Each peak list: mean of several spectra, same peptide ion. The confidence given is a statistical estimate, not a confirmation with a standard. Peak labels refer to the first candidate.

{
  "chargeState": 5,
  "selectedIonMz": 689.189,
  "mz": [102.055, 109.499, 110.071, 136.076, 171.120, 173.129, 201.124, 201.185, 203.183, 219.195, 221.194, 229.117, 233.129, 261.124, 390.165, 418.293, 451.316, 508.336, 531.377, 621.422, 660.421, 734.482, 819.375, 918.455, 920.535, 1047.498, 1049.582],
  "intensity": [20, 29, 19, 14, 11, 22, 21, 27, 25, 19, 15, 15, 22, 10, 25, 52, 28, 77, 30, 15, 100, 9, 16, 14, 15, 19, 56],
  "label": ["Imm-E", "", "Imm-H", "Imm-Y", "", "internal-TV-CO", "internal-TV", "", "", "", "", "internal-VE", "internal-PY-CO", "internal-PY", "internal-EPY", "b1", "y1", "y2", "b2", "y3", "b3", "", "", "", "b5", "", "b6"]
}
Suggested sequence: [iTRAQ8plex]-LLEPYEIATVEVPEAHMGPVVELLGK[iTRAQ8plex]
Conf.: probable, 90%
Could also be: none
Protein: Putative elongation factor TypA-like SVR3, chloroplastic (SVR3, F4K410)
Organism: Arabidopsis thaliana
Residues the ladder does not order: P4-Y5, I7-L23

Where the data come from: Sample source (organism): Arabidopsis thaliana. Spectra were acquired by HCD fragmentation.